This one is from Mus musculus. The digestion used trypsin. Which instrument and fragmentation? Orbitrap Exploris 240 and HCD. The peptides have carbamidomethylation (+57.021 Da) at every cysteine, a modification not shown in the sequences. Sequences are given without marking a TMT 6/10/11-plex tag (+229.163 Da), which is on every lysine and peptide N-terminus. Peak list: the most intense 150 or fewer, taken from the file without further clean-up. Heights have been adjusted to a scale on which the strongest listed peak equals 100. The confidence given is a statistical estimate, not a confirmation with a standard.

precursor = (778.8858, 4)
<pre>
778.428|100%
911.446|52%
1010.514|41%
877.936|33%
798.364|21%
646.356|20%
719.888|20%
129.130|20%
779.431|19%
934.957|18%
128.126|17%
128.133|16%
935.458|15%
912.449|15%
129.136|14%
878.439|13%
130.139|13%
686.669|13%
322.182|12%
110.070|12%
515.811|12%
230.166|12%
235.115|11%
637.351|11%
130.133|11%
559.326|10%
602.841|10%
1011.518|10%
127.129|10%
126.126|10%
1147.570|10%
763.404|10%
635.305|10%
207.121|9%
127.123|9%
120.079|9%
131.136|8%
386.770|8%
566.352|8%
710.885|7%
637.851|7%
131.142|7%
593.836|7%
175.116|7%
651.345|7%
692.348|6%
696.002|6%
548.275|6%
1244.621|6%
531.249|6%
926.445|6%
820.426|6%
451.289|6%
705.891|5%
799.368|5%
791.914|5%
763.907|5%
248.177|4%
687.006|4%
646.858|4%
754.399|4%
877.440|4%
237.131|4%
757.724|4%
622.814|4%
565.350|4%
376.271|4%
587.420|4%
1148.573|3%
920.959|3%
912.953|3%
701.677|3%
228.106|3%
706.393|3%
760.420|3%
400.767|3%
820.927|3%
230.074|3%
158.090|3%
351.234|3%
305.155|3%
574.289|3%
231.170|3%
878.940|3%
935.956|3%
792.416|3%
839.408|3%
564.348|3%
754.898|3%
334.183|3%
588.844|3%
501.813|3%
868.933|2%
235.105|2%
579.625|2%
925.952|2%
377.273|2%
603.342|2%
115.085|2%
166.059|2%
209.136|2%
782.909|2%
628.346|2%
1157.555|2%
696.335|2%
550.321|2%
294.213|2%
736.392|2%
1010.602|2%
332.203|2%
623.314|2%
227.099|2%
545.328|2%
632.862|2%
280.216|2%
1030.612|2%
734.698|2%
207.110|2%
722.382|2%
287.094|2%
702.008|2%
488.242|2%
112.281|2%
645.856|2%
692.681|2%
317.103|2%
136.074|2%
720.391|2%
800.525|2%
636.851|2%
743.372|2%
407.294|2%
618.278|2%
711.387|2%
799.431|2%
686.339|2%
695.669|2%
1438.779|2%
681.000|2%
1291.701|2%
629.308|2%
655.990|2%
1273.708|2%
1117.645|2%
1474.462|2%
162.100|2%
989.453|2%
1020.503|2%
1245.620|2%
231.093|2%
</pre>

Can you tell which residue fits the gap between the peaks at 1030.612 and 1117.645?
The gap comes to 87.033. The residue that fits is serine (S), residue mass 87.032.

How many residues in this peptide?
Number of residues: 24.

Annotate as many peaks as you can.
110.070: H immonium, 120.079: F immonium, 126.126: reporter, 127.123: reporter, 127.129: reporter, 128.126: reporter, 128.133: reporter, 129.130: reporter, 129.136: reporter, 130.133: reporter, 130.139: reporter, 131.136: reporter, 131.142: reporter, 136.074: Y immonium, 158.090: y1-NH3, 175.116: y1, 207.110: internal SF-CO, 207.121: internal PH-CO, 209.136: internal HV-CO, 227.099: internal PE, 230.074: internal DN, 230.166: whole tag, 231.093: internal TE, 231.170: whole tag M+1, 235.105: internal SF, 235.115: internal PH, 237.131: internal HV, 287.094: internal GDN, 294.213: b1++, 305.155: y2-NH3, 317.103: internal SGGD, 322.182: y2, 334.183: internal PHV, 351.234: b2++, 400.767: b3++, 451.289: b4++, 515.811: b5++, 531.249: y4-NH3, 548.275: y4, 550.321: b6-H2O++, 559.326: b6++, 574.289: y9++, 587.420: b1, 593.836: b7-H2O++, 602.841: b7++, 603.342: b7++ M+1, 618.278: y5-NH3, 622.814: y10++, 623.314: y10++ M+1, 635.305: y5, 637.351: b8-H2O++, 637.851: b8-H2O++ M+1, 646.356: b8++, 646.858: b8++ M+1, 701.677: b16+++, 702.008: b16+++ M+1, 710.885: b9-H2O++, 711.387: b9-H2O++ M+1, 719.888: b9++, 720.391: b9++ M+1, 734.698: b17+++, 754.399: b10-H2O++, 754.898: b10-H2O++ M+1, 763.404: b10++, 763.907: b10++ M+1, 782.909: b11-H2O++, 791.914: b11++, 792.416: b11++ M+1, 798.364: y6, 799.368: y6 M+1, 800.525: b3, 820.426: b12++, 820.927: b12++ M+1, 868.933: b13-H2O++, 877.936: b13++, 878.439: b13++ M+1, 878.940: b13++ M+2, 911.446: y7, 912.449: y7 M+1, 925.952: b14-H2O++, 926.445: b14-NH3++, 934.957: b14++, 935.458: b14++ M+1, 935.956: b14++ M+2, 1010.514: y8, 1011.518: y8 M+1, 1030.612: b5, 1117.645: b6, 1147.570: y9, 1148.573: y9 M+1, 1244.621: y10, 1245.620: y10 M+1, 1291.701: b8, 1438.779: b9

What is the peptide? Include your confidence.
KNVTESSSFSGGDNPHVLYSPEFR
Match probability: 0.99
Alternative assignments: none in contention

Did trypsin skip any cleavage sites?
1, after K1.

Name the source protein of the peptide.
Myelin-associated glycoprotein (Mag, P20917), residues 540 to 563.